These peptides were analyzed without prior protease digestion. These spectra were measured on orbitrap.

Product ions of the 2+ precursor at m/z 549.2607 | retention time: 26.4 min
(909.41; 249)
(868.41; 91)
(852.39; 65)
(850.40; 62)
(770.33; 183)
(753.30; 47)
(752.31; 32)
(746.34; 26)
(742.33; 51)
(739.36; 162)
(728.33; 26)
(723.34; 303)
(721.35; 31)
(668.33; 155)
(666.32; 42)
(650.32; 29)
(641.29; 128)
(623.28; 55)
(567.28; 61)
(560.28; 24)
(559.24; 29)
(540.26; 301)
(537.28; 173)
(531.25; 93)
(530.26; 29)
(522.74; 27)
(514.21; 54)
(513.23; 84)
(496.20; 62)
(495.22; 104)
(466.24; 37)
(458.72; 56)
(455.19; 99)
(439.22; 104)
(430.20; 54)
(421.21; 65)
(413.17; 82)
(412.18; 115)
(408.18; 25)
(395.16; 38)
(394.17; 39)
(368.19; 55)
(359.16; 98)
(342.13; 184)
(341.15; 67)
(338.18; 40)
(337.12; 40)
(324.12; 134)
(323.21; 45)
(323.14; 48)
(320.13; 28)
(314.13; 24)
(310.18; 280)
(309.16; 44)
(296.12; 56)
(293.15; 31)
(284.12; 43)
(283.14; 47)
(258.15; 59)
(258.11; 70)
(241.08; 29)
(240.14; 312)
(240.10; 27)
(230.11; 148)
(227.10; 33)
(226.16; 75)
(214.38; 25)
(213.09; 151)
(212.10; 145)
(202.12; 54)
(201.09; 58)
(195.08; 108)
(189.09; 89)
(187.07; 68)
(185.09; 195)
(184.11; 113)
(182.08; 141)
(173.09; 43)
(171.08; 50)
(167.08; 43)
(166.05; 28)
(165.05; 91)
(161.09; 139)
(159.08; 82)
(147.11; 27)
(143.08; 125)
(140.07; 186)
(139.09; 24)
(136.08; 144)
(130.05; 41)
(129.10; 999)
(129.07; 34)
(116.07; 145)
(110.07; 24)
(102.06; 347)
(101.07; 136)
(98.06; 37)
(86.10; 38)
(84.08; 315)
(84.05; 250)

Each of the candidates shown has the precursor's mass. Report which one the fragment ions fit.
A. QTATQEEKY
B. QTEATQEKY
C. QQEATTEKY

B.

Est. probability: 0.99
Peaks accounted for:
immonium E-H2O	84.05
immonium K-NH3	84.08
a1	101.07
immonium E	102.06
immonium Y	136.08
y1	182.08
a2	202.12
b2-H2O	212.10
b2-NH3	213.09
b2	230.11
y2-NH3	293.15
y2	310.18
b3-H2O	341.15
b3-NH3	342.13
b3	359.16
b4-H2O	412.18
b4-NH3	413.17
y3-H2O	421.21
b4	430.20
y3	439.22
b8++	458.72
b5-H2O	513.23
b5-NH3	514.21
parent-H2O++	540.26
y4	567.28
b6-H2O	641.29
y5-H2O	650.32
y5	668.33
y6-H2O	721.35
y6	739.36
b7-H2O	770.33
y7-H2O	850.40
y7	868.41
Likely co-fragmented peptide: STGEGEAQRY, charge 2, m/z 549.25; its peaks: b2 189.09, y2 338.18, y3 466.24, y4 537.28, y5 666.32, y6 723.34, y7 852.39, y8 909.41